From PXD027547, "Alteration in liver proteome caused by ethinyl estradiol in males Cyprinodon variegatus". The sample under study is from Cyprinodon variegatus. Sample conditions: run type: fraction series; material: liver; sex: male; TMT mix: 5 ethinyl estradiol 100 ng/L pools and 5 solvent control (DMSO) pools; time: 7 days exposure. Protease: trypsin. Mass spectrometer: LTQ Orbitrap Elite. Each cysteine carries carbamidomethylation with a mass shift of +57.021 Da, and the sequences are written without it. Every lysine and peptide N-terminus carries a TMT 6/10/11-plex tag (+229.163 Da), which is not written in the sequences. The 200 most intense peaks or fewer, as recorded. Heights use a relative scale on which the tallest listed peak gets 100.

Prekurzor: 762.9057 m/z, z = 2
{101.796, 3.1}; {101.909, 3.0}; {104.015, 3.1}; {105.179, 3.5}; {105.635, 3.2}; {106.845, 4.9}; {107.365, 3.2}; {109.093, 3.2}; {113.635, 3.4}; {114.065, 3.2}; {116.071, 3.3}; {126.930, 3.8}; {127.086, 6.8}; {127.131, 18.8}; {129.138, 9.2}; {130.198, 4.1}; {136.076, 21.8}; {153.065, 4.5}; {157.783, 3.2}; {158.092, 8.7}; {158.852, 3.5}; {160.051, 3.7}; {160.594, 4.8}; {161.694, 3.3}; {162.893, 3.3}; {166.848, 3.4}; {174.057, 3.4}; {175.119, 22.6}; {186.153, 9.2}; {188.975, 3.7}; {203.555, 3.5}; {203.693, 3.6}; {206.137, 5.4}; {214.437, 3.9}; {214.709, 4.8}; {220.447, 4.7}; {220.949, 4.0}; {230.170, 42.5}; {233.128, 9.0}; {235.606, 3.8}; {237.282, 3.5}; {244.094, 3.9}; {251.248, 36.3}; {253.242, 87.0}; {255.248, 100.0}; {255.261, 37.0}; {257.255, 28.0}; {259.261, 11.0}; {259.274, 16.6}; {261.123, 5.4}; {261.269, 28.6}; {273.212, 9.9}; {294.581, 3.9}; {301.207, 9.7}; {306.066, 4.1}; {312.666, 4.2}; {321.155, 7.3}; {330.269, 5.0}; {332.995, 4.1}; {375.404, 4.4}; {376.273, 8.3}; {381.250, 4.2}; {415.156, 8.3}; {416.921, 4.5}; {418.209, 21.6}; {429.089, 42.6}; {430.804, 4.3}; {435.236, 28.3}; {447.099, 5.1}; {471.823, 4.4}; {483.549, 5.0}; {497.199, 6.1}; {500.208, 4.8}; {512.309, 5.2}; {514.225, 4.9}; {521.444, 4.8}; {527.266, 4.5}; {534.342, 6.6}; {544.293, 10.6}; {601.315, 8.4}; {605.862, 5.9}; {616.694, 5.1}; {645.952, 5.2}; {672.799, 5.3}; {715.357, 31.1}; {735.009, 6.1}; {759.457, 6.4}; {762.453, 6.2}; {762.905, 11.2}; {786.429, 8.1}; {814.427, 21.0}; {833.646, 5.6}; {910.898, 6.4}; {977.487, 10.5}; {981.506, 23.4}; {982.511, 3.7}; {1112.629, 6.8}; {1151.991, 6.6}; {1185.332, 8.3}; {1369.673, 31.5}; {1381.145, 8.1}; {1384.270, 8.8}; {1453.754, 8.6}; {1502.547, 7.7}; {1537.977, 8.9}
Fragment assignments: 127.131 (reporter); 129.138 (reporter); 136.076 (immonium Y); 158.092 (y1-NH3+); 175.119 (y1+); 230.170 (cleaved tag); 273.212 (a1+); 301.207 (b1+); 321.155 (y2-NH3+); 415.156 (int. QDGN); 418.209 (y3-NH3+); 435.236 (y3+); 527.266 (b3-NH3+); 544.293 (b3+); 601.315 (b4+); 715.357 (b5+); 762.905 (precursor++); 786.429 (a6+); 814.427 (b6+); 977.487 (b7+); 981.506 (y8+); 982.511 (y8+ 13C)
Proposed peptides:
1. AQDGNVYIPYR, probability 99%
Modifications: only the fixed ones; Precursor error: +2.2 ppm; Matched intensity: 30%; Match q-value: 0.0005; Source protein: Metalloendopeptidase (A0A3Q2D018); Observed mass: 1523.797 Da; Residues whose order the peaks leave open: Q2-D3, P9-Y10